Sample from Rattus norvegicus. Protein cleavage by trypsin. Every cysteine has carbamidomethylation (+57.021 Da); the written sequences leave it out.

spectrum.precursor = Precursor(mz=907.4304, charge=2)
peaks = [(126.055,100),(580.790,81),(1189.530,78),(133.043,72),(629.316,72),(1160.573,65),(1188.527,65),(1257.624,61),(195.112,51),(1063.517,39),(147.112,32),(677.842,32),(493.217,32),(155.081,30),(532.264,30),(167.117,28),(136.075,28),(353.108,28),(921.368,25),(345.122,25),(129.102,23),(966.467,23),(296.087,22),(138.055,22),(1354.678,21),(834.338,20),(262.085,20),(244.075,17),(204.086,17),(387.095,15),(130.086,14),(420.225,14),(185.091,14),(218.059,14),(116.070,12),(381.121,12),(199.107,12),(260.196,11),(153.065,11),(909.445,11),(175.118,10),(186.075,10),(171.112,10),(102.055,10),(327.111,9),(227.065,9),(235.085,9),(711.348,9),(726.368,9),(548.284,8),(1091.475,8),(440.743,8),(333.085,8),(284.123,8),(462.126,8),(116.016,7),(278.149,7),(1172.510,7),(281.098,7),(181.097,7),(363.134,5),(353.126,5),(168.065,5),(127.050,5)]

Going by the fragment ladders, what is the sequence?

The precursor m/z of 907.4304 at charge 2+ translates to a neutral mass of 1812.846 Da.

We read the y series from the C-terminus, starting from water plus a proton (19.018):
y1 147.112: +128.094 = K
y2 260.196: +113.084 = L/I
y3 420.225: +160.029 = C(+57.02)
y4 548.284: +128.059 = Q
y5 711.348: +163.064 = Y
y7 909.445: +198.097 = possibly P + T
y8 966.467: +57.022 = G
y9 1063.517: +97.050 = P
y10 1160.573: +97.056 = P
y11 1257.624: +97.051 = P
y12 1354.678: +97.054 = P
Subtract the last y ion from the whole peptide (MH+): 459.18 = residues not identified by this step

Here is the b series, read from the N-terminus and starting from a proton (1.007):
b2 262.085: +261.078 = possibly C(+57.02) + T, or M(+15.99) + N
b3 363.134: +101.049 = T

The complement of y 1354.678 lies 97.05 from b 363.134: P

The steps fix (261.078 Da)TPPPPPG(198.097 Da)YQCLK, where a mass stands for residues that they leave open. L stands for leucine or isoleucine, which have the same mass.

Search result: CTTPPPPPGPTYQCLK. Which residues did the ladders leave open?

261.078 Da is C(+57.02)T, whose residues add up to 261.078.
198.097 Da is PT, whose residues add up to 198.100.
The whole peptide comes to 1812.854 Da, against 1812.846 measured.

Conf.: almost certain
Fragment assignments: 147.112: y1; 260.196: y2; 420.225: y3; 548.284: y4; 711.348: y5; 909.445: y7; 966.467: y8; 1063.517: y9; 532.264: y9^2+; 1160.573: y10; 580.790: y10^2+; 1257.624: y11; 629.316: y11^2+; 1354.678: y12; 677.842: y12^2+; 726.368: y13^2+; 262.085: b2; 363.134: b3; 129.102: y1-H2O; 130.086: y1-NH3; 244.075: b2-H2O; 345.122: b3-H2O; 133.043: a1; 155.081: int(PG); 167.117: int(PP-CO); 171.112: int(TP-CO); 181.097: int(TP-H2O); 195.112: int(PP); 199.107: int(TP); 136.075: imm(Y)